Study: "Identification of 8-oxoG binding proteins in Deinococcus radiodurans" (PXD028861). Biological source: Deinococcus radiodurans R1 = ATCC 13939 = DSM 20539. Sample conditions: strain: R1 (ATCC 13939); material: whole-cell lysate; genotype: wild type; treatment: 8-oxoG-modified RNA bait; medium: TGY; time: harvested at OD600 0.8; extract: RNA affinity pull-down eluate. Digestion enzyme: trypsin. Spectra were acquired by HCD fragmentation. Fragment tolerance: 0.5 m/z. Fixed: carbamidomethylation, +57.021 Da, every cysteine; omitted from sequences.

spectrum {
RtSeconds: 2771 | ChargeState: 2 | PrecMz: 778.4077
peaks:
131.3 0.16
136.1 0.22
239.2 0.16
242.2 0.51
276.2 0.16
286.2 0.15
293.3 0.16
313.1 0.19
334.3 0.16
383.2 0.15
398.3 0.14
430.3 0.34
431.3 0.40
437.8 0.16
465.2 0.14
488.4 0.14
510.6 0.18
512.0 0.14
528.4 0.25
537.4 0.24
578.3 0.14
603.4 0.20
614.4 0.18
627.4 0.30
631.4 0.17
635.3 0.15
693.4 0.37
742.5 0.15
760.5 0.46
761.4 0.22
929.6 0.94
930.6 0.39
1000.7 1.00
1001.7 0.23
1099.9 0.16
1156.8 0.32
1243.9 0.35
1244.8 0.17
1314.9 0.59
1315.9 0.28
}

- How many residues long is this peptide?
  The peptide has 15 residues.

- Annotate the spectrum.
  y2 276.2
y8 929.6
y9 1000.7
y10 1099.9
y11 1156.8
y12 1243.9
y13 1314.9
b2 242.2
b3 313.1
b7 627.4
b4-NH3 383.2
a6 528.4
y8 iso1 930.6
y9 iso1 1001.7
y12 iso1 1244.8
y13 iso1 1315.9

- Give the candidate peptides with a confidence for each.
  #1 LQASGVAPQAEEVTR - 0.99